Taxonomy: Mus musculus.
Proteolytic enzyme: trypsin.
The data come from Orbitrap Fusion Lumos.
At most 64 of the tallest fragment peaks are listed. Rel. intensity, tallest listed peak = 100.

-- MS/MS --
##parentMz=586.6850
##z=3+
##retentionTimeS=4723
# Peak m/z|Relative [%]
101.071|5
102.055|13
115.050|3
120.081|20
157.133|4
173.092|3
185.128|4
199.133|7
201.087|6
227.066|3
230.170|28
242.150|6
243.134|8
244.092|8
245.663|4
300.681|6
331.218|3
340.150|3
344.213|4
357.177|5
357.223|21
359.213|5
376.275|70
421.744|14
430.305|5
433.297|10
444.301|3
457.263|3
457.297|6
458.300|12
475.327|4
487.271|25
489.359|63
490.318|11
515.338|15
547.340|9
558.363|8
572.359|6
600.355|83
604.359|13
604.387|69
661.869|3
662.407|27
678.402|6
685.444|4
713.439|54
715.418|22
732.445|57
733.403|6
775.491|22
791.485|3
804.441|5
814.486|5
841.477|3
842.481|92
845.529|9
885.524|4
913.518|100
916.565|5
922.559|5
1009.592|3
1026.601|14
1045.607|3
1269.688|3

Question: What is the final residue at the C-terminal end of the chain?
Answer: Lysine [K].

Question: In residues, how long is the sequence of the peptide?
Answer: Residues: 11.

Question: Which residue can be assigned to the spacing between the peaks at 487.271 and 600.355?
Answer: Taking the difference yields 113.084, in agreement with leucine or isoleucine (L/I), residue mass 113.084.

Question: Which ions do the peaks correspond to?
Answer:
mz,ion
376.275,y1
489.359,y2
604.387,y3
732.445,y4
845.529,y5
916.565,y6
1045.607,y7
359.213,b1
487.271,b2
600.355,b3
713.439,b4
842.481,b5
913.518,b6
1026.601,b7
1269.688,b9
715.418,y4-NH3
331.218,a1
572.359,a3
685.444,a4
814.486,a5
885.524,a6
157.133,int(AL-CO)
173.092,int(EA-CO)
185.128,int(AL)
201.087,int(EA)
242.150,int(QL)
243.134,int(LE)
244.092,int(QD)
357.177,int(LQD)
101.071,Imm-Q
102.055,Imm-E
230.170,whole tag

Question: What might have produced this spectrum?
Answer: (tmt)-EQLLEALQDLK(tmt) (confidence 99%)